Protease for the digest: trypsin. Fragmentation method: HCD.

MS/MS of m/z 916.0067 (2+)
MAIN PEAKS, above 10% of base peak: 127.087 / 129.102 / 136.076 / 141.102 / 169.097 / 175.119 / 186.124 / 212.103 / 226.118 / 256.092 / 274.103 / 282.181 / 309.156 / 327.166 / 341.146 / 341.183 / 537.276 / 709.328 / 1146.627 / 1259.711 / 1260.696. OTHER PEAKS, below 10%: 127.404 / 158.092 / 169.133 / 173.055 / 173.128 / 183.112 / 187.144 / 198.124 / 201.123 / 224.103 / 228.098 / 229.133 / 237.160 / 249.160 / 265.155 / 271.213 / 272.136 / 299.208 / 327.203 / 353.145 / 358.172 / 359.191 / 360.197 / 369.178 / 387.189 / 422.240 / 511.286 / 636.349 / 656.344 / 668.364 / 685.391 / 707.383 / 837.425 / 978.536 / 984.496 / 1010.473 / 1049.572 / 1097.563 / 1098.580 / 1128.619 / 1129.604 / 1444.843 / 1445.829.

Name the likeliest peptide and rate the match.
1) GDTIK[Carbamidomethyl]LPAGTIAYLANR (0.90)

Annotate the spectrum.
  1146.627 y11
  274.103 b3
  175.119 y1
  1259.711 y12
  256.092 b3-18
  282.181 internal LPA
  136.076 Y immonium
  327.166 internal PAGT
  226.118 internal PAG
  369.178 b4-18
  1129.604 y11-17
  978.536 y9
  1444.843 y13
  360.197 y3
  685.391 b6
  668.364 b6-17
  158.092 y1-17
  707.383 y6
  359.191 a4
  387.189 b4
  511.286 internal PAGTIA
  1128.619 y11-18
  272.136 y2-17
  1049.572 y10
  636.349 y5
  173.055 b2